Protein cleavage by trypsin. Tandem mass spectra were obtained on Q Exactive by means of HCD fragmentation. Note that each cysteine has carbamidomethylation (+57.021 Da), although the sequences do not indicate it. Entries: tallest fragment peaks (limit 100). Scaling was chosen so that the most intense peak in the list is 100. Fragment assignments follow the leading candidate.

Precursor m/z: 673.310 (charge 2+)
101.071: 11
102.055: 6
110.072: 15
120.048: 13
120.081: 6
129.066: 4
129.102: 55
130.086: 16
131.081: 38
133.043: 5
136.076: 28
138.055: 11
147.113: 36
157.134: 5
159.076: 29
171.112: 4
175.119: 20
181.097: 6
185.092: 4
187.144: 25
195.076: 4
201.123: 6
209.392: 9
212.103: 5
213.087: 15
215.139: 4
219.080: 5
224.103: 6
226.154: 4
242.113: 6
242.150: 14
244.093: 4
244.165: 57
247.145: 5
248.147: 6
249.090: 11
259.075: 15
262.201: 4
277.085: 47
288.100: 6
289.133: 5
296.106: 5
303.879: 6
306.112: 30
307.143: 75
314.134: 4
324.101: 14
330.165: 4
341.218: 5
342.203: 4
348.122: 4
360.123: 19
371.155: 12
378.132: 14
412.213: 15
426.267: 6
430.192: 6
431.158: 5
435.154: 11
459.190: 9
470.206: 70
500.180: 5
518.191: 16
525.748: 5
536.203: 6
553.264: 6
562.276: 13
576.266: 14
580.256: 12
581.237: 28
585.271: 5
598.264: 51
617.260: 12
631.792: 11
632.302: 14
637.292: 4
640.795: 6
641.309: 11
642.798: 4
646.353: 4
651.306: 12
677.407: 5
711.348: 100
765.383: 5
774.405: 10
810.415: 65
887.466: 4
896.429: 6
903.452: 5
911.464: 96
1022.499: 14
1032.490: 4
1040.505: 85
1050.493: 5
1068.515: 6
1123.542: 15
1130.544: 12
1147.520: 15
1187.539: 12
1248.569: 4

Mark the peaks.
101.071: immonium Q, 102.055: immonium E, 129.102: y_1-H2O, 130.086: y_1-NH3, 131.081: a_2, 133.043: immonium C(cam), 136.076: immonium Y, 147.113: y_1, 159.076: b_2, 201.123: int TV, 219.080: int AM(ox), 242.113: b_3-CH4SO, 242.150: int LQ, 249.090: int M(ox)E-CO, 259.075: int M(ox)E-H2O, 277.085: int M(ox)E, 288.100: b_3-H2O, 289.133: y_2-H2O, 296.106: int YC-CO, 306.112: b_3, 307.143: y_2, 324.101: int YC, 330.165: int ETV, 341.218: int VLQ, 348.122: int AM(ox)E, 360.123: int M(ox)ET-H2O, 371.155: b_4-CH4SO, 378.132: int M(ox)ET, 435.154: b_4, 470.206: y_3, 518.191: b_5-H2O, 536.203: b_5, 580.256: y_4-H2O, 581.237: y_4-NH3, 585.271: y_9-H2O²⁺, 598.264: y_4, 617.260: b_6-H2O, 641.309: parent-CH4SO²⁺, 711.348: y_5, 810.415: y_6, 911.464: y_7, 1022.499: y_8-H2O, 1040.505: y_8, 1123.542: y_9-CH4SO, 1187.539: y_9

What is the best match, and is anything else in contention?
SAM(ox)ETVLQYCK - very strong

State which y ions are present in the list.
y1, y2, y3, y4, y5, y6, y7, y8 and y9.

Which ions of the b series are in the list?
b2, b3, b4 and b5.

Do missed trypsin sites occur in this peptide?
None.

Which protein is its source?
Supervillin (SVIL, O95425), residues 2082 to 2092.